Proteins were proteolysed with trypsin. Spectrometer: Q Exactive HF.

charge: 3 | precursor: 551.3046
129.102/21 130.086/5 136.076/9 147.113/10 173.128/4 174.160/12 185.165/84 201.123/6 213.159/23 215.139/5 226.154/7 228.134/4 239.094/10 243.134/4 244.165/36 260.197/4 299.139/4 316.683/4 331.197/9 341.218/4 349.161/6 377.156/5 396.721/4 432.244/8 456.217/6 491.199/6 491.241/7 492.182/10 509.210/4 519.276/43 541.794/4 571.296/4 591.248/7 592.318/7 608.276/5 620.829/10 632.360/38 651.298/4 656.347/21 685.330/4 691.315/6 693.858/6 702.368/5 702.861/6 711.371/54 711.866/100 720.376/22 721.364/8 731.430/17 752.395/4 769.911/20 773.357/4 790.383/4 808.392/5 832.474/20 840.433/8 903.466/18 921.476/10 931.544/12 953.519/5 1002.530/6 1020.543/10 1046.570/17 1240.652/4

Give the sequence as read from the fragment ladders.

From precursor m/z 551.3046 and charge 3+, the neutral mass comes to 1650.892 Da.

y series, reading in from the C-terminus, initial value water plus a proton (19.018):
y1 147.113: +128.095 = K
y2 244.165: +97.052 = P
y3 331.197: +87.032 = S
y4 432.244: +101.047 = T
y5 519.276: +87.032 = S
y6 632.360: +113.084 = L/I
y7 731.430: +99.070 = V
y8 832.474: +101.044 = T
y9 931.544: +99.070 = V
y10 1046.570: +115.026 = D
y12 1240.652: +194.082 = a gap, perhaps G + H
Delta (MH+ - last y): 411.25 = an unread stretch

Reading the b ions from the N-terminus, with a proton (1.007) as the start:
b2 213.159: +212.152 = a gap, perhaps L/I + V
b3 341.218: +128.059 = Q
b ion 721.364: +380.146 = an unread stretch
b ion 921.476: +200.112 = a gap, perhaps L/I + S, or T + V
b ion 1020.543: +99.067 = V

The complement of y 1240.652 lies 71.04 from b 341.218: A

Combined: {212.152}QA{194.082}DVTVLSTSPK. These steps give only the mass of each gap. Mass does not tell L from I, so L stands for either.

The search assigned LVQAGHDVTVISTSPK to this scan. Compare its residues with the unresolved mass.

The gap of 212.152 is LV, calculated 212.152.
The gap of 194.082 is GH, calculated 194.080.
Its calculated mass is 1650.894 Da, and the precursor gives 1650.892.

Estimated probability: 99%
Explained peaks: [(129.102, "y1-18"), (130.086, "y1-17"), (147.113, "y1"), (173.128, "int(VT-28)"), (185.165, "a2"), (201.123, "int(VT)"), (213.159, "b2"), (226.154, "y2-18"), (228.134, "int(VQ)"), (244.165, "y2"), (316.683, "y6(2+)"), (331.197, "y3"), (341.218, "b3"), (432.244, "y4"), (519.276, "y5"), (592.318, "y11(2+)"), (620.829, "y12(2+)"), (632.360, "y6"), (656.347, "y13(2+)"), (711.371, "y14-18(2+)"), (711.866, "y14-17(2+)"), (720.376, "y14(2+)"), (721.364, "b7"), (731.430, "y7"), (769.911, "y15(2+)"), (832.474, "y8"), (903.466, "b9-18"), (921.476, "b9"), (931.544, "y9"), (1002.530, "b10-18"), (1020.543, "b10"), (1046.570, "y10"), (1240.652, "y12")]